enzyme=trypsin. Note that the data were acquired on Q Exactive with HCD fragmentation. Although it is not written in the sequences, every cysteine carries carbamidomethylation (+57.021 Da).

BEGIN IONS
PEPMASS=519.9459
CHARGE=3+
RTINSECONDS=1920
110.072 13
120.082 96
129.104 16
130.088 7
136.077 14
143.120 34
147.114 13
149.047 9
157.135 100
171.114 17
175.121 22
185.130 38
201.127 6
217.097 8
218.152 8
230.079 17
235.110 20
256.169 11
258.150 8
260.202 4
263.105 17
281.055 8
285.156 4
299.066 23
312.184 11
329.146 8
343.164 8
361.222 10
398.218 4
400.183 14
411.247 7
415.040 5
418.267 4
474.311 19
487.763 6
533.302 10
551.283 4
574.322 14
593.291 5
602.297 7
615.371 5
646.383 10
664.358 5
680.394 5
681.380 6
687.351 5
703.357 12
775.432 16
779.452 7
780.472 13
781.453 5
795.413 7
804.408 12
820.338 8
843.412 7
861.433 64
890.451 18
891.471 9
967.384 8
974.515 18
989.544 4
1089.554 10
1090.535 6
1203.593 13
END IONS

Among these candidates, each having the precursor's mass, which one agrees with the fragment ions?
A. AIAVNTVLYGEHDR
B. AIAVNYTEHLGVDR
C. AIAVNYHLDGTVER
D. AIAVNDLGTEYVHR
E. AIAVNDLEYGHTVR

AIAVNDLGTEYVHR, labeled D. Series b and y, matched ions: 7 for A, 7 for B, 7 for C, 14 for D and 11 for E.

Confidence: confident
Assignments:
- 110.072: H immonium
- 136.077: Y immonium
- 143.120: internal-AV-CO
- 157.135: a2
- 171.114: internal-AV
- 175.121: y1
- 185.130: b2
- 230.079: internal-ND
- 256.169: b3
- 312.184: y2
- 329.146: internal-VND
- 343.164: internal-NDL
- 411.247: y3
- 487.763: y8++
- 574.322: y4
- 593.291: y10-H2O++
- 602.297: y10++
- 687.351: y12++
- 703.357: y5
- 804.408: y6
- 843.412: y7-H2O
- 861.433: y7
- 974.515: y8
- 1089.554: y9
- 1203.593: y10